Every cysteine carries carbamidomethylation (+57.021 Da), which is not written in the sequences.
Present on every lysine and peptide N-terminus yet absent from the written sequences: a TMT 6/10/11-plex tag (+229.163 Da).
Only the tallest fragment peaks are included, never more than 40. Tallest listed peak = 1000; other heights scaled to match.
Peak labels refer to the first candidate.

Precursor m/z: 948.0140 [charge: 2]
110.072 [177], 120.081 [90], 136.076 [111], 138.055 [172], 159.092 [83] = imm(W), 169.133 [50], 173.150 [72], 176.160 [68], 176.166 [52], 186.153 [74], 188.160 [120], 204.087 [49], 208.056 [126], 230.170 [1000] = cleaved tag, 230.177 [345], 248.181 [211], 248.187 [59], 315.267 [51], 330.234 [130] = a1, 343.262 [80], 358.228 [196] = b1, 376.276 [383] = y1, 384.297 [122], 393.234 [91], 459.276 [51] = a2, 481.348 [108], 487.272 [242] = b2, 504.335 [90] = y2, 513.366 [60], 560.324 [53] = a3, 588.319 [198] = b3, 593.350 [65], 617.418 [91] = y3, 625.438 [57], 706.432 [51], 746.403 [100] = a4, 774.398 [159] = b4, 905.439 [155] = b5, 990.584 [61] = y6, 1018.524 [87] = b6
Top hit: QETWMLMELQK [firm, 99%]
Formula: C79[13C]8H141N17[15N]2O23S2
Theoretical neutral mass: 1894.0098 Da
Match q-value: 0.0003
Observed mass: 1894.013 Da
Order not fixed by the main ion series: M7-E8

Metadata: The sample analysed here came from Homo sapiens. Sample details: run type: fraction series; material: cells; fraction: 6. Proteins were digested with trypsin. Instrument and fragmentation method: Q Exactive HF, HCD.